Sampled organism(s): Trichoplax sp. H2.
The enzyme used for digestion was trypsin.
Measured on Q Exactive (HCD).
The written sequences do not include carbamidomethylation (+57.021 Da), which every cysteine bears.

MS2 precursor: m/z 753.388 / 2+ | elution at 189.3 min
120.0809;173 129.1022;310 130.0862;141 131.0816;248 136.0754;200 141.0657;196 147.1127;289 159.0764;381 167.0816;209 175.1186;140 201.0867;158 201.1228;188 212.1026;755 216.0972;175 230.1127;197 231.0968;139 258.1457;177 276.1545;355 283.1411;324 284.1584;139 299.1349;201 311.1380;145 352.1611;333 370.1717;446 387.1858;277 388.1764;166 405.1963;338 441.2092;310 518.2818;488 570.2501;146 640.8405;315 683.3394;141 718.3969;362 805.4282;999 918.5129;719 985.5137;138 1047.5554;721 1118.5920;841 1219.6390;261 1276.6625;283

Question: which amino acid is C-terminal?
K, lysine.

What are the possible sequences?
- ASAGTAEISSIIEEK (secure)

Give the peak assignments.
129.1022 y1-H2O; 130.0862 y1-NH3; 131.0816 a2; 141.0657 b2-H2O; 147.1127 y1; 159.0764 b2; 201.0867 internal AE; 201.1228 internal IS; 212.1026 b3-H2O; 216.0972 internal SAG; 230.1127 b3; 258.1457 y2-H2O; 276.1545 y2; 370.1717 b5-H2O; 387.1858 y3-H2O; 405.1963 y3; 441.2092 b6-H2O; 518.2818 y4; 570.2501 b7-H2O; 683.3394 b8-H2O; 718.3969 y6; 805.4282 y7; 918.5129 y8; 1047.5554 y9; 1118.5920 y10; 1219.6390 y11; 1276.6625 y12

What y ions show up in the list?
y1, y2, y3, y4, y6, y7, y8, y9, y10, y11 and y12.